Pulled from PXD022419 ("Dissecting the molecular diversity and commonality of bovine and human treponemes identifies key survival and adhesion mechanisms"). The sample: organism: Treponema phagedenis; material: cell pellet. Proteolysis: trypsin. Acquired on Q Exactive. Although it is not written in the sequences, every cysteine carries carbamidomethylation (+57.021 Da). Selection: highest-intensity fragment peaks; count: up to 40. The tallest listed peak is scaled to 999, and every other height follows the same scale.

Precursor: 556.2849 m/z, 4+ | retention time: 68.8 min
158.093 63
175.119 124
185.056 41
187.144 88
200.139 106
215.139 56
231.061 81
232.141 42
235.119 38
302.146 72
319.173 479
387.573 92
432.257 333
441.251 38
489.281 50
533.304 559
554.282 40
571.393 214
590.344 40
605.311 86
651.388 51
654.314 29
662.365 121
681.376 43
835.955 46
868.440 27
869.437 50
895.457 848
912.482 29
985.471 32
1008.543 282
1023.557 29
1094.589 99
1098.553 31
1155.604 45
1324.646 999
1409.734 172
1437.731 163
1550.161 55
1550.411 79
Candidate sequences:
* DDQKPFLMPIEDIFTISGR | 90%
Calculated mass: 2221.1089 Da
Explained intensity: 32%
Bond coverage: 6 of 18
Source protein: Elongation factor Tu (tuf, A0A1I3L493)
Protein positions: 206-224
Measured neutral mass: 2221.110 Da
Stretches of unproven order: Q3-F14
Explained peaks: 533.304 -> y5; 319.173 -> y3; 432.257 -> y4; 175.119 -> y1; 662.365 -> y6-H2O; 231.061 -> b2; 302.146 -> y3-NH3; 158.093 -> y1-NH3; 232.141 -> y2